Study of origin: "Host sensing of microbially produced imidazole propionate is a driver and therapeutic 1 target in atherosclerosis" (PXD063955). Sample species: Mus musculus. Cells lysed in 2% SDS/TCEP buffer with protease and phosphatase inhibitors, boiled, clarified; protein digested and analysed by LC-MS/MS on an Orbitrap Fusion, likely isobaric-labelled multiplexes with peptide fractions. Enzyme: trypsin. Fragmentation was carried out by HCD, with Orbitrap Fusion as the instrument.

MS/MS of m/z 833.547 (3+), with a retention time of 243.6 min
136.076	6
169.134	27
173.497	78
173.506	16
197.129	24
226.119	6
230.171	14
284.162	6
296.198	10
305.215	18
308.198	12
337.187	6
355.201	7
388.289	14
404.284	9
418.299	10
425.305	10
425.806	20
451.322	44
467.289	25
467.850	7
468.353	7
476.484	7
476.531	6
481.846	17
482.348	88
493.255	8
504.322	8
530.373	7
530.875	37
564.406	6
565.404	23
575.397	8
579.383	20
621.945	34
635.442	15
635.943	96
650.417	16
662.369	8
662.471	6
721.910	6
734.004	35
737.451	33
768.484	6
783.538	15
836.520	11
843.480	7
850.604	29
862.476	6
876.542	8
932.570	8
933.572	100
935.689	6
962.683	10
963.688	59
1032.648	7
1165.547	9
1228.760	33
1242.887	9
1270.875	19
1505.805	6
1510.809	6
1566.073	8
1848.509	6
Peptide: [TMTpro]-LK[TMTpro]LPPIPVVPVSAQK[TMTpro]
Conf.: very high
Not ruled out: none in contention
Elemental formula: C100[13C]21H207N21[15N]6O27
Bond coverage: 12 of 14
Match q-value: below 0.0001
Species: Mus musculus
Assignments:
136.076	6 (n/a)
169.134	27 (PV-28 internal)
173.497	78 (n/a)
173.506	16 (n/a)
197.129	24 (PV internal)
226.119	6 (n/a)
230.171	14 (n/a)
284.162	6 (PVS internal)
296.198	10 (PVV internal)
305.215	18 (tag ion)
308.198	12 (LPP internal)
337.187	6 (n/a)
355.201	7 (PVSA internal)
388.289	14 (n/a)
404.284	9 (n/a)
418.299	10 (b1)
425.305	10 (n/a)
425.806	20 (b2^2+)
451.322	44 (y1)
467.289	25 (y6^2+)
467.850	7 (n/a)
468.353	7 (n/a)
476.484	7 (n/a)
476.531	6 (n/a)
481.846	17 (n/a)
482.348	88 (b3^2+)
493.255	8 (n/a)
504.322	8 (PPIPV internal)
530.373	7 (n/a)
530.875	37 (b4^2+)
564.406	6 (n/a)
565.404	23 (n/a)
575.397	8 (n/a)
579.383	20 (y2)
621.945	34 (n/a)
635.442	15 (n/a)
635.943	96 (b6^2+)
650.417	16 (y3)
662.369	8 (n/a)
662.471	6 (n/a)
721.910	6 (n/a)
734.004	35 (b8^2+)
737.451	33 (y4)
768.484	6 (y12^2+)
783.538	15 (b9^2+)
836.520	11 (y5)
843.480	7 (n/a)
850.604	29 (b2)
862.476	6 (n/a)
876.542	8 (n/a)
932.570	8 (n/a)
933.572	100 (y6)
935.689	6 (a3)
962.683	10 (n/a)
963.688	59 (b3)
1032.648	7 (y7)
1165.547	9 (n/a)
1228.760	33 (y9)
1242.887	9 (a6)
1270.875	19 (b6)
1505.805	6 (n/a)
1510.809	6 (n/a)
1566.073	8 (b9)
1848.509	6 (n/a)